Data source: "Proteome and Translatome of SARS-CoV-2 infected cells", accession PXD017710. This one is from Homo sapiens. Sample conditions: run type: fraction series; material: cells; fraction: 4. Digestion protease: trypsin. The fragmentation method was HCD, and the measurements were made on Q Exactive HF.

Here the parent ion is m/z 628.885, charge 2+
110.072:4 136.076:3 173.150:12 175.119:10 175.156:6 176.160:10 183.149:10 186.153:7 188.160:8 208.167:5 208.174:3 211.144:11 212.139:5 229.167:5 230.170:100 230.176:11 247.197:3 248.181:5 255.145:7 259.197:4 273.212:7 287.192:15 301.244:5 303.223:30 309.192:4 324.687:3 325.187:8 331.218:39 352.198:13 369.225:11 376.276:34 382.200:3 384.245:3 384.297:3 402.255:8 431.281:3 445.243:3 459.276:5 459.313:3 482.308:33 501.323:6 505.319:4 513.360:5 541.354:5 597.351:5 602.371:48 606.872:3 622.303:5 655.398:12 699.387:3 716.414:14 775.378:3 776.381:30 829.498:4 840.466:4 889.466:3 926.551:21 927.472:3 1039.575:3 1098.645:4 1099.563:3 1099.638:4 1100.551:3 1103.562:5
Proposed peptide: (tmt)-TPLNPEK(tmt)
How sure: secure
Formula: C51[13C]8H99N11[15N]2O16
Theoretical neutral mass: 1255.7542 Da
Share of listed intensity explained: 50%
Bond coverage: 6 of 6
Protein match: Isoform 8 of Dystonin (DST, Q03001-13)
Location: 22-28
Precursor neutral mass: 1255.755 Da
Order not shown by the fragments: none
Marked peaks:
110.072 4 unknown
136.076 3 unknown
173.150 12 unknown
175.119 10 unknown
175.156 6 unknown
176.160 10 unknown
183.149 10 unknown
186.153 7 unknown
188.160 8 unknown
208.167 5 unknown
208.174 3 unknown
211.144 11 unknown
212.139 5 unknown
229.167 5 unknown
230.170 100 whole tag
230.176 11 unknown
247.197 3 unknown
248.181 5 unknown
255.145 7 unknown
259.197 4 unknown
273.212 7 unknown
287.192 15 unknown
301.244 5 unknown
303.223 30 a1
309.192 4 unknown
324.687 3 unknown
325.187 8 int. PLN
331.218 39 b1
352.198 13 unknown
369.225 11 unknown
376.276 34 y1
382.200 3 unknown
384.245 3 unknown
384.297 3 unknown
402.255 8 unknown
431.281 3 unknown
445.243 3 unknown
459.276 5 unknown
459.313 3 unknown
482.308 33 unknown
501.323 6 unknown
505.319 4 y2
513.360 5 a3
541.354 5 b3
597.351 5 unknown
602.371 48 y3
606.872 3 unknown
622.303 5 unknown
655.398 12 b4
699.387 3 y4-17
716.414 14 y4
775.378 3 unknown
776.381 30 unknown
829.498 4 y5
840.466 4 unknown
889.466 3 unknown
926.551 21 y6
927.472 3 unknown
1039.575 3 unknown
1098.645 4 unknown
1099.563 3 unknown
1099.638 4 unknown
1100.551 3 unknown
1103.562 5 unknown
Probably co-isolated: (tmt)-TAVC(cam)DIPPR, 2+, precursor 629.35. Ions: 175.119 is y1, 369.225 is y3, 402.255 is b2, 482.308 is y4, 501.323 is b3, 776.381 is b5, 889.466 is b6, 927.472 is y8